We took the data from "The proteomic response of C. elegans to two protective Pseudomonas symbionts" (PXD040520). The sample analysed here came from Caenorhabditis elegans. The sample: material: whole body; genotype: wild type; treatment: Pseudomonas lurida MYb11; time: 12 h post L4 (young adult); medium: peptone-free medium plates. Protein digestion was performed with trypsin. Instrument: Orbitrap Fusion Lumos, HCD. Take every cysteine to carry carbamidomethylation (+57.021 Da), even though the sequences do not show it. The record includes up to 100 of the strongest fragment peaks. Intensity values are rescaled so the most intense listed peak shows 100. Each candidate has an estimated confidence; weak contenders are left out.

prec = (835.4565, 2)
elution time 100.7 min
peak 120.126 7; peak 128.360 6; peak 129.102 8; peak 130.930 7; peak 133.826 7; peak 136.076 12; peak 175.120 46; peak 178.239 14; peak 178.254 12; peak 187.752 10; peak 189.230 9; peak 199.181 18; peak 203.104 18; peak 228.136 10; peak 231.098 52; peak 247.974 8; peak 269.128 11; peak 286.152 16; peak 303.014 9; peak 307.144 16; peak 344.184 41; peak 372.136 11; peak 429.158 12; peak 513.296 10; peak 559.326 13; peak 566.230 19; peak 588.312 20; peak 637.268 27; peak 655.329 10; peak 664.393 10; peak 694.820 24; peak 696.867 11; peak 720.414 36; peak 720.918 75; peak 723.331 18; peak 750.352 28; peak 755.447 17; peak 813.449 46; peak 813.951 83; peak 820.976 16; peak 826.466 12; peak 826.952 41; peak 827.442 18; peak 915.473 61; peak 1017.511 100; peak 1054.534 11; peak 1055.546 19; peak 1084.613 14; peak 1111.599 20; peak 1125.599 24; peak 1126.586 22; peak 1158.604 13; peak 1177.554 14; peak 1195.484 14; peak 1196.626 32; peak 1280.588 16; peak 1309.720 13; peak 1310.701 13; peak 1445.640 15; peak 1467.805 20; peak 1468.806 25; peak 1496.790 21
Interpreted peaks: y8+ (915.473), b2+ (231.098), y1+ (175.120), b3+ (344.184), parent-NH3++ (826.952), y13++ (720.414), y11-NH3+ (1196.626), y10-NH3+ (1125.599), b10+ (1111.599), a2+ (203.104), b7+ (755.447), y5+ (559.326), y12-NH3+ (1309.720), parent-H2O++ (826.466)
Peptide call: TELLAARPQMPSSLR
Match confidence: fairly confident, 90%
Mods: none
Molecular formula: C71H124N22O22S
Precursor mass error: +0.2 ppm
Explained intensity: 31%
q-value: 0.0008